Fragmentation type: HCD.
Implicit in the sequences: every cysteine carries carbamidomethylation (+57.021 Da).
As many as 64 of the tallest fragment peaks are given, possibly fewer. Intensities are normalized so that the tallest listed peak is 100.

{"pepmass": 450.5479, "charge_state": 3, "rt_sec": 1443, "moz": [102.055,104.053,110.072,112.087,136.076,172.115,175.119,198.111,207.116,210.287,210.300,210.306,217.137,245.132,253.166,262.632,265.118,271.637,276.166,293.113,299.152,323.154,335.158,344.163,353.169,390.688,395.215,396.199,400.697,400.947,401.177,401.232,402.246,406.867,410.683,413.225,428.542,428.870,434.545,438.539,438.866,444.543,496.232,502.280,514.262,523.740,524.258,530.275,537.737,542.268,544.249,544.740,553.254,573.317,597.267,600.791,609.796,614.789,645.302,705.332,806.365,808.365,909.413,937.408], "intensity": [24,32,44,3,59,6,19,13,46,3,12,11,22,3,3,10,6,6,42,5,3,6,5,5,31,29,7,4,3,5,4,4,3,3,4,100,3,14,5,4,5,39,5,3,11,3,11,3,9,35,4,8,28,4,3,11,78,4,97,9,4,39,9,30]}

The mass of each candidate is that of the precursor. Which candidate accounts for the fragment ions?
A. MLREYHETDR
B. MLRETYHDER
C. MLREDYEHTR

Option C. Matched b and y ion counts: 7 for A, 8 for B and 19 for C.

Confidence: 99%
Annotated peaks:
imm(E): 102.055
imm(M): 104.053
imm(H): 110.072
imm(R-17): 112.087
imm(Y): 136.076
y1: 175.119
y3-18(2+): 198.111
y3(2+): 207.116
a2: 217.137
b2: 245.132
y4-18(2+): 262.632
int(YE-28): 265.118
y4(2+): 271.637
y2: 276.166
int(YE): 293.113
b5(2+): 323.154
y5-18(2+): 344.163
y5(2+): 353.169
y3-18: 395.215
y3-17: 396.199
int(RED): 401.177
b3: 401.232
y9(3+): 406.867
y6(2+): 410.683
y3: 413.225
prec-18(3+): 444.543
a4: 502.280
int(LRED): 514.262
y4-18: 524.258
b4: 530.275
b8(2+): 537.737
y4: 542.268
y8-18(2+): 544.249
y8-17(2+): 544.740
y8(2+): 553.254
y9-18(2+): 600.791
y9(2+): 609.796
b5: 645.302
y5: 705.332
b6: 808.365
a7: 909.413
b7: 937.408